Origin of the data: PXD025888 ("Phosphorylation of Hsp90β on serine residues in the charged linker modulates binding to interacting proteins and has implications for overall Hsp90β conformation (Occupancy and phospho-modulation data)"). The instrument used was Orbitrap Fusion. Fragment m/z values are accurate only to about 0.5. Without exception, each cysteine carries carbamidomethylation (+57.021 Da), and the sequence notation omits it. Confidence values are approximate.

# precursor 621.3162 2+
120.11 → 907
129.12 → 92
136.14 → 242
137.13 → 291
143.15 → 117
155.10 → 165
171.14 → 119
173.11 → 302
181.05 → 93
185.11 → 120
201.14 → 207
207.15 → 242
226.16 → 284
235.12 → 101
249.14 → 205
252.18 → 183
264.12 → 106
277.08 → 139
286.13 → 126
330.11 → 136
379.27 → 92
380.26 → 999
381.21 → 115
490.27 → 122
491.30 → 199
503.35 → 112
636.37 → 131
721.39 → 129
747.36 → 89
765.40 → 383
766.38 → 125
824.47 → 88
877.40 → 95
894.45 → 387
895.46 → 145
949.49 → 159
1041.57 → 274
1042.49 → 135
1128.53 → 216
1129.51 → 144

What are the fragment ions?
m/z 155.10: y1 +K[Label:13C(6)15N(2)]
m/z 380.26: y3 +PQ
m/z 636.37: y5 +QQ
m/z 765.40: y6 +E
m/z 894.45: y7 +E
m/z 1041.57: y8 +F
m/z 1128.53: y9 +S
m/z 201.14: b2 +LS
m/z 137.13: y1-H2O
m/z 490.27: y4-H2O
m/z 491.30: y4-NH3
m/z 747.36: y6-H2O
m/z 877.40: y7-NH3
m/z 330.11: b3-H2O
m/z 173.11: a2
m/z 120.11: F immonium
m/z 381.21: y3 iso1
m/z 766.38: y6 iso1
m/z 895.46: y7 iso1
m/z 1042.49: y8 iso1
m/z 1129.51: y9 iso1

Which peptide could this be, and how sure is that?
LSFEEQQPQK[Label:13C(6)15N(2)], probability 99%